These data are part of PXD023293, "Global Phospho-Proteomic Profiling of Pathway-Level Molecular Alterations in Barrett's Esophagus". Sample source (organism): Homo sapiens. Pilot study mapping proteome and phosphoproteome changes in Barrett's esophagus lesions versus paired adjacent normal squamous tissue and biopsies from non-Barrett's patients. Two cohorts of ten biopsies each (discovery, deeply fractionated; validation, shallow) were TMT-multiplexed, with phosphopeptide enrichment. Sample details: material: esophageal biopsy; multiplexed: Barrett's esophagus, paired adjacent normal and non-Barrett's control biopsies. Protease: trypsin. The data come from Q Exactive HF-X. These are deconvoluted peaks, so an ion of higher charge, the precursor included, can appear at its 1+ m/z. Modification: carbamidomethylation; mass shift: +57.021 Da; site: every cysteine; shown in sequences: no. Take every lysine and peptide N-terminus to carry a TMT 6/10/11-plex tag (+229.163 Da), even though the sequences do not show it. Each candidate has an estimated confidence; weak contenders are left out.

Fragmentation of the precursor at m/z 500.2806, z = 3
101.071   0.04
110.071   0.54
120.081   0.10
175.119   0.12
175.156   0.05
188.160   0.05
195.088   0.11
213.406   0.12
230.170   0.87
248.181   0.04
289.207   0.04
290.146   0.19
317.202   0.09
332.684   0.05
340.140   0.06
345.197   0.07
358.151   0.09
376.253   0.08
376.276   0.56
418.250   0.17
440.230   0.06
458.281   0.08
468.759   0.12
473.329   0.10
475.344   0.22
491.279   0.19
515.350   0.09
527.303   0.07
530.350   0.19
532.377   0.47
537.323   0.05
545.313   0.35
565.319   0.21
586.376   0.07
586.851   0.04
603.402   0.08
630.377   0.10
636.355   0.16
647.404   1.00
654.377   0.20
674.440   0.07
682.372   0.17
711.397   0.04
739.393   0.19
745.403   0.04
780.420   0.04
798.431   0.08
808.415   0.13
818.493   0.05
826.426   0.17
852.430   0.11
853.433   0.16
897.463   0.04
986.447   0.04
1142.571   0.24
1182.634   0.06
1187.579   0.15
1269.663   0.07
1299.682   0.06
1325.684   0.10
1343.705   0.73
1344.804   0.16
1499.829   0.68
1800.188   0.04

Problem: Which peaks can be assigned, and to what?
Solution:
120.081: imm F
230.170: whole tag
289.207: a1
317.202: b1
376.276: y1
418.250: b2
515.350: y2-NH3
532.377: y2
537.323: a3
565.319: b3
630.377: y3-NH3
636.355: b4
647.404: y3
745.403: y4-NH3
852.430: b6
1182.634: y8

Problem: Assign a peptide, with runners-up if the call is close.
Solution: STFATDDRK
Confidence: 0.99